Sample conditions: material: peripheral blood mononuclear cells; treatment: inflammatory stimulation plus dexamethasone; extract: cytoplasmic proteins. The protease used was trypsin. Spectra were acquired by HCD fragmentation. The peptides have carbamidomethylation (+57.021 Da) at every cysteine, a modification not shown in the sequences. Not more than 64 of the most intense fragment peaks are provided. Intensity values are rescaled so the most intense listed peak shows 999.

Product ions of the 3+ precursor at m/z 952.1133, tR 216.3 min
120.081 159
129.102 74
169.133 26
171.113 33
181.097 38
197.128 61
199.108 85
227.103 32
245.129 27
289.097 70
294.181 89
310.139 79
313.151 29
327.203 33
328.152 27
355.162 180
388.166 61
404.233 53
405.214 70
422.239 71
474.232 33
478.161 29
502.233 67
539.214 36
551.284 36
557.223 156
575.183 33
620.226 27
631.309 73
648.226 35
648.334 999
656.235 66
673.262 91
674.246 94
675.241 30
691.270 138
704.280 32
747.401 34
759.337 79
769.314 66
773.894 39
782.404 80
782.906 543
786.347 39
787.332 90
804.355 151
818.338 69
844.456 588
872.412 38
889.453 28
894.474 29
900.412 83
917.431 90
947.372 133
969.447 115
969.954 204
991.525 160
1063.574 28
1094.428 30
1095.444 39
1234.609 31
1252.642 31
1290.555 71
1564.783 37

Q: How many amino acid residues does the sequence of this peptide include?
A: 25 residues long.

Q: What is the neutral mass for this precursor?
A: Neutral mass: 2853.318 Da; formula: (m/z − 1.00728) × 3.

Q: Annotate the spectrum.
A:
294.181 → y2
422.239 → y3
551.284 → y4
648.334 → y5
747.401 → y6
844.456 → y7
991.525 → y8
1234.609 → y10
969.447 → y17^2+
478.161 → b4
691.270 → b6
804.355 → b7
917.431 → b8
129.102 → y1-18
405.214 → y3-17
631.309 → y5-17
673.262 → b6-18
674.246 → b6-17
786.347 → b7-18
787.332 → b7-17
900.412 → b8-17
169.133 → PV-28 internal
171.113 → PT-28 internal
181.097 → PT-18 internal
197.128 → PV internal
199.108 → PT internal
227.103 → PE internal
245.129 → FP internal
310.139 → PTE-18 internal
327.203 → NVL internal
328.152 → PTE internal
355.162 → PEQ internal
502.233 → PEQF internal
557.223 → PTEGGD internal
120.081 → immonium F
969.954 → y17^2+ isotope

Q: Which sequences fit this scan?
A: [+43.0058]-SSEMNVLIPTEGGDFNEFPVPEQFK (prob. 0.99)

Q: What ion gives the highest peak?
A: m/z 648.334 corresponds to y5, i.e. the last 5 residues (PEQFK), charge 1+.

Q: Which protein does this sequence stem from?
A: Adenylyl cyclase-associated protein 1 (CAP1, Q01518), residues 434 to 458.

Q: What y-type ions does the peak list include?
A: y2, y3, y4, y5, y6, y7, y8, y10 and y17.

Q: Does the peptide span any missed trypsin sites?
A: Missed cleavages: none.